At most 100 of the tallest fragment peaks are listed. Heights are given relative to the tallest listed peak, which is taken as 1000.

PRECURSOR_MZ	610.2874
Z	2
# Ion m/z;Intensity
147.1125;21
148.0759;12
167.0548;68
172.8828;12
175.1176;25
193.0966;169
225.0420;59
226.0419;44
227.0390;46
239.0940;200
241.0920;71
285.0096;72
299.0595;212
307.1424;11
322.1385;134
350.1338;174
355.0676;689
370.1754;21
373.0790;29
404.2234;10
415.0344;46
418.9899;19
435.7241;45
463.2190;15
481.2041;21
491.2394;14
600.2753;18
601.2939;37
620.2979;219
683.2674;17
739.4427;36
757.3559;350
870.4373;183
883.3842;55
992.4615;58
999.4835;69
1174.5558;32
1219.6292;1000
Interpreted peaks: 175.1176 y1 | 193.0966 a1 | 322.1385 a2 | 350.1338 b2 | 370.1754 y6-H2O^2 | 404.2234 y3 | 435.7241 y7^2 | 463.2190 b3 | 491.2394 y8-H2O^2 | 600.2753 b4 | 620.2979 y5 | 757.3559 y6 | 870.4373 y7 | 999.4835 y8
Assignment: (cam)-YELHSETQR - 80%

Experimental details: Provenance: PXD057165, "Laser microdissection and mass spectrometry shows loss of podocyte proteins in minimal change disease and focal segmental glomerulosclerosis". Taxon: Homo sapiens. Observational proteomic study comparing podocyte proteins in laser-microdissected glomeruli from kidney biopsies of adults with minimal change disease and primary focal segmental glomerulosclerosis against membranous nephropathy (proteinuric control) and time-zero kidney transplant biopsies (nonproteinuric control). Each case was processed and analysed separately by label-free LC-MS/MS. FFPE kidney sections on PEN slides, deparaffinized; glomeruli laser-microdissected; proteins extracted by heating at 98°C in Tris/zwittergent, reduced with TCEP, alkylated with iodoacetamide, digested with trypsin/LysC; label-free LC-MS/MS on Q Exactive. Recorded for this sample: material: kidney glomeruli (laser-microdissected, FFPE biopsy); clinical group: control (time zero kidney transplant). Enzyme: trypsin. Instrument | Q Exactive.